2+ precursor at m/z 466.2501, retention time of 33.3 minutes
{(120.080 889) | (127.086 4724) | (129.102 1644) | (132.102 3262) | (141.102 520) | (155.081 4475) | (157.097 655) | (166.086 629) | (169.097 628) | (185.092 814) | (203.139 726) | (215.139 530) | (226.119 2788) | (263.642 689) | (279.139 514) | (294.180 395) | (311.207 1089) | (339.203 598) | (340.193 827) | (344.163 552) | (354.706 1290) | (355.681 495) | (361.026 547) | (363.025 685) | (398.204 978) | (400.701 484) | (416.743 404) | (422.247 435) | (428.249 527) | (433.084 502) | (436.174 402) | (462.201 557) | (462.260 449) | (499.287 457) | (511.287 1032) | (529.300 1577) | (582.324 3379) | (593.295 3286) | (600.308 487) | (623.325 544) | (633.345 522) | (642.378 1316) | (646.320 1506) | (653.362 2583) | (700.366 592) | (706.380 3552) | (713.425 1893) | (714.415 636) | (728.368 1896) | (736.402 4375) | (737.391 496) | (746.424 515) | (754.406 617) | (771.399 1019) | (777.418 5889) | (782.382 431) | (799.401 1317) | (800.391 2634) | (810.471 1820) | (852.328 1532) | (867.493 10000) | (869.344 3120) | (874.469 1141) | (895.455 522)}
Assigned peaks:
ion	m/z
y(1) +L	132.102
y(2) +M(+15.99)	279.139
y(5) +KDA	593.295
y(6) +L	706.380
y(7) +A	777.418
y(8) +P	874.469
b(2) +GP	155.081
b(3) +A	226.119
b(4) +L	339.203
b(6) +KD	582.324
b(7) +A	653.362
b(8) +M(+15.99)	800.391
b(8)^2	400.701
y(2)-CH4SO	215.139
y(5)-CH4SO	529.300
y(6)-CH4SO	642.378
y(8)-CH4SO	810.471
b(8)-CH4SO	736.402
b(8)-H2O	782.382
a(2)	127.086
a(4)	311.207
int PA-CO	141.102
int PA	169.097
int ALKD	428.249
int KDAM(+15.99)	462.201
Call: GPALKDAM(+15.99)L, 99%
Mods: oxidation on M8 | Formula: C40H70N10O13S | Calculated monoisotopic mass: 930.4845 Da | Precursor error: +1.3 ppm | Intensity explained: 55% | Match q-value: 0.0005 | Protein: Replication factor C subunit 2 (RFC2, P35250) | Precursor neutral mass: 930.486 Da | Residues the ladder does not order: K5-D6

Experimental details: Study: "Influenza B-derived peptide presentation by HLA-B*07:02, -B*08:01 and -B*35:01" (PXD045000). The material is from Homo sapiens. Cryomilled cell lysis, HLA-I immunoaffinity purification with W6/32, acid elution, RP-HPLC fractionation pooled into 9 pools, iRT peptides spiked; DDA LC-MS/MS on Q Exactive Plus. Sample conditions: strain: C1R.B*07:02; material: B-lymphoblastoid cells; genotype: transfected with HLA-B*07:02; treatment: uninfected; extract: HLA class I peptides immunopurified with W6/32 antibody; fraction: pool 7. The samples were not digested with a protease.